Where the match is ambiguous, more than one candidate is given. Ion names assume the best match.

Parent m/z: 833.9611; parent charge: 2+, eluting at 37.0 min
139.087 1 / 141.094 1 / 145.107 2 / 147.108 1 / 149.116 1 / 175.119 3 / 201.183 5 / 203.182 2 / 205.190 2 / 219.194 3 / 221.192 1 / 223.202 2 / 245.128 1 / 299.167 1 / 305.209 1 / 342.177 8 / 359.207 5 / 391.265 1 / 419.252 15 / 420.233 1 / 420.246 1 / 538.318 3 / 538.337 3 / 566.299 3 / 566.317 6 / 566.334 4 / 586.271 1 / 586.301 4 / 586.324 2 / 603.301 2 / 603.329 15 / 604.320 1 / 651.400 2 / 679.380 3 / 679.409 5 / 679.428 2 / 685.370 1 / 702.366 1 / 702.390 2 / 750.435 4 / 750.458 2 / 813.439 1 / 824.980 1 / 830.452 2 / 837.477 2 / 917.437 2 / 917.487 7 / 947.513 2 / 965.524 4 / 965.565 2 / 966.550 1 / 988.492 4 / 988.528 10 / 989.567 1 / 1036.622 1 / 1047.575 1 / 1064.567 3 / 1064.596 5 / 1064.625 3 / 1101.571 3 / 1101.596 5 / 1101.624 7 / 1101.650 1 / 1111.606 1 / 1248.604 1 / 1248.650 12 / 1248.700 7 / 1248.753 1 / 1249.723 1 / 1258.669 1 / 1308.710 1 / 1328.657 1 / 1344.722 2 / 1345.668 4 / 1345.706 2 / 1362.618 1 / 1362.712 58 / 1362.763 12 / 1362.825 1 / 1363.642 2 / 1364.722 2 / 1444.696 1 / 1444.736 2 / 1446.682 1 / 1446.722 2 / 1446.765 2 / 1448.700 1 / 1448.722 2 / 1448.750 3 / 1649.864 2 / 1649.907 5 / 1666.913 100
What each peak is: y1 +R at 175.119, y3 +PS at 359.207, y5 +PF at 603.329, y6 +V at 702.390, y7 +Q at 830.452, y8 +S at 917.487, y9 +A at 988.528, y10 +L at 1101.596, y11 +F at 1248.650, b1 +[+304.2054]-N at 419.252, b2 +F at 566.317, b3 +L at 679.409, b4 +A at 750.435, b5 +S at 837.477, b6 +Q at 965.524, b7 +V at 1064.596, b9 +PF at 1308.710, y2-NH3 at 245.128, y3-NH3 at 342.177, y5-NH3 at 586.301, y6-NH3 at 685.370, y7-NH3 at 813.439, b6-H2O at 947.513, b7-NH3 at 1047.575, a1 at 391.265, a2 at 538.337, prec at 1666.913, intact tag at 305.209
Call: [+304.2054]-NFLASQVPFPSR
Confidence: firm
Molecular formula: C70[13C]7H119N20[15N]O20 | Precursor mass error: -4.1 ppm | Explained intensity: 53% | Cleavages seen: 9 of 11 | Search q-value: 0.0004 | Protein match: Ketoreductase domain-containing protein (HSD17B10, A0ABI7W894) | Protein positions: 215-226 | Organism: Felis catus

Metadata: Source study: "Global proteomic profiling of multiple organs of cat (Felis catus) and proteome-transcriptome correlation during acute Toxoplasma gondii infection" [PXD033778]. Derived from Felis catus. Experimental condition: time: 7 days post-infection. Digestion enzyme: trypsin. Acquisition was done on TripleTOF 5600.